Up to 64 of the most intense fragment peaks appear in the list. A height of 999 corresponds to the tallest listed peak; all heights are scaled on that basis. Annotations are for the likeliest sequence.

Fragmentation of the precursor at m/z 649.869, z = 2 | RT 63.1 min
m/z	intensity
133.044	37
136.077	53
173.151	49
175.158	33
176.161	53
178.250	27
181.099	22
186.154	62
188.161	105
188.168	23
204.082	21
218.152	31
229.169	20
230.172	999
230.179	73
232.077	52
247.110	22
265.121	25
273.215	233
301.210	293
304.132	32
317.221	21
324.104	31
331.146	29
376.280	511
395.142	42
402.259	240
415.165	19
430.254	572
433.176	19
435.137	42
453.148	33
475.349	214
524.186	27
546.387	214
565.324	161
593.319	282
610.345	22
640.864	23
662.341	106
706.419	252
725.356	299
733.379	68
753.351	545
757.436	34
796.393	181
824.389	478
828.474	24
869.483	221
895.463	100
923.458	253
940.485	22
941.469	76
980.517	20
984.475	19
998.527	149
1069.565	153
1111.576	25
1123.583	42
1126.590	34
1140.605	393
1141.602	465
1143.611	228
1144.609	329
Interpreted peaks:
376.280  y1
475.349  y2
546.387  y3
706.419  y4
869.483  y5
998.527  y6
301.210  b1
430.254  b2
593.319  b3
753.351  b4
824.389  b5
923.458  b6
980.517  y6-H2O
273.215  a1
402.259  a2
565.324  a3
725.356  a4
796.393  a5
895.463  a6
640.864  parent-H2O++
204.082  int C(+57.02)A-CO
232.077  int C(+57.02)A
324.104  int YC(+57.02)
331.146  int C(+57.02)AV
395.142  int YC(+57.02)A
435.137  int EYC(+57.02)-H2O
453.148  int EYC(+57.02)
524.186  int EYC(+57.02)A
133.044  C(cam) immonium
136.077  Y immonium
230.172  whole tag
Candidate: (+229.16)-AEYC(+57.02)AVK(+229.16) [0.99]
Backbone bonds with an ion: 6 of 6; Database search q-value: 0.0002; Protein match: Phosphatidylglycerol lysyltransferase C-terminal domain-containing protein (Dhaf_2382, B8FTH7)

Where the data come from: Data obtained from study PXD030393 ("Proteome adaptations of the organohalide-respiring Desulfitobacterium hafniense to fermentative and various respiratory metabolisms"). Sample organism: Desulfitobacterium hafniense DCB-2. Proteins were digested with trypsin. Instrument = Orbitrap Fusion Lumos; fragmentation = HCD.